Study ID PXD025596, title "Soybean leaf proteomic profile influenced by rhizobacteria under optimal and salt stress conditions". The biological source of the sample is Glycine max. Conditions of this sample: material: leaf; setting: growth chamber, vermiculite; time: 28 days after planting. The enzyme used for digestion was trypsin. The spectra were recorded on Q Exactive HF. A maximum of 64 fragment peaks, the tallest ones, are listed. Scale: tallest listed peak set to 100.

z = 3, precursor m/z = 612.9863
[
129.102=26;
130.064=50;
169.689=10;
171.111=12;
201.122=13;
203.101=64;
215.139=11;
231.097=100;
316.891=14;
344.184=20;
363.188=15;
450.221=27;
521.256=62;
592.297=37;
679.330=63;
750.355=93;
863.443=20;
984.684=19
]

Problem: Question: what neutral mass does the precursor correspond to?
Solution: By the relation M = (m/z − 1.00728) × 3, M is 1835.937 Da.

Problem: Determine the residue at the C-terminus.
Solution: Lysine [K].

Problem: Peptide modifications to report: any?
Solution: No, there is none to report.

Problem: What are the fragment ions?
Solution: y(3) = 363.188, y(4) = 450.221, y(5) = 521.256, y(6) = 592.297, y(7) = 679.330, y(8) = 750.355, y(9) = 863.443, b(2) = 231.097, b(3) = 344.184, y(1)-H2O = 129.102, a(2) = 203.101, int(LS) = 201.122, int(IT) = 215.139

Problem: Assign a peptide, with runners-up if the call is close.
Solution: TELSSLITELASAASSEK
Match confidence: very high, 99%
Other possibilities: none

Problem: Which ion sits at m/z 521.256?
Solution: That's y(5) at m/z 521.256, in other words the last 5 residues (ASSEK), charge 1+.

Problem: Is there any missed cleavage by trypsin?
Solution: Missed sites: 0.